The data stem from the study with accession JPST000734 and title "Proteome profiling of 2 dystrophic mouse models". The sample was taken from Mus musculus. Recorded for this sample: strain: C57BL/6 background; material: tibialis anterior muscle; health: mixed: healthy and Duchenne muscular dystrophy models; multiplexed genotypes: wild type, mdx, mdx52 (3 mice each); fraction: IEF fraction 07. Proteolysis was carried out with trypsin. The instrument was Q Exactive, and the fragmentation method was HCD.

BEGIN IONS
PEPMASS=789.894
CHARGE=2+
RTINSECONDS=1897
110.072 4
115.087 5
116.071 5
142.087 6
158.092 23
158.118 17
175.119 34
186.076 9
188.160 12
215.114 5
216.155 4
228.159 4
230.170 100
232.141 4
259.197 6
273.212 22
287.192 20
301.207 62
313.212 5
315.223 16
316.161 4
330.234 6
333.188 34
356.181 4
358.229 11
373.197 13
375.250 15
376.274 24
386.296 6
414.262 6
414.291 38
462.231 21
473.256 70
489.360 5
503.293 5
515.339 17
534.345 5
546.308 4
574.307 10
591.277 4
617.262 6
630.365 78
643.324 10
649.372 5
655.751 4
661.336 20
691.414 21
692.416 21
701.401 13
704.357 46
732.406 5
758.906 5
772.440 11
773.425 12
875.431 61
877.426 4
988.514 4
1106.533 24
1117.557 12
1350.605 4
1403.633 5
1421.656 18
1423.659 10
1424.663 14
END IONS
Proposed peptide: [+229.1629]-GADTSVDLEETGR 99%
Modified residues: a TMT 6/10/11-plex tag on the N-terminus
Molecular formula: C61[13C]4H108N17[15N]O27
Calculated monoisotopic mass: 1577.7736 Da
Matched intensity: 50%
Bonds covered: 11 of 12
Taxon: Mus musculus
Observed mass: 1577.773 Da
Peak identities:
230.170	whole tag
473.256	b3
875.431	b7
704.357	y6
175.119	y1
333.188	y3
1106.533	y10
158.092	y1-17
462.231	y4
661.336	b5
287.192	b1
1117.557	b9
358.229	b2
574.307	b4
643.324	b5-18
330.234	a2
259.197	a1
215.114	y2-17
988.514	b8
546.308	a4
232.141	y2
316.161	y3-17
591.277	y5